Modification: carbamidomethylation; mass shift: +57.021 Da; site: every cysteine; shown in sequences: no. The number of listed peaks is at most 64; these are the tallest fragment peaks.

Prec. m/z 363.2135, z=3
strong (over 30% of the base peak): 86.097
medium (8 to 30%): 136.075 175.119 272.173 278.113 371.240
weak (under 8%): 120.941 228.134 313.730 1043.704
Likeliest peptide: YNLNVIVPR - high, 99%
Intensity explained: 90%; Cleavages seen: 4 of 8; Source protein: Venom protein (A0A646QJ12); Location: 63-71; Measured neutral mass: 1086.619 Da; Residues whose order the peaks leave open: Y1-N2, L3-I6
Peak assignments:
y1	175.12
y2	272.17
y3	371.24
b2	278.11
int(NL)	228.13
Imm-L/I	86.10
Imm-Y	136.08

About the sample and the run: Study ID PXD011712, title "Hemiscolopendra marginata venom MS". Material from Hemiscolopendra marginata was analysed. Sample conditions: material: whole venom; treatment: spiked with E. coli protein standards. Digest: trypsin. The experiment used Q Exactive as its mass spectrometer.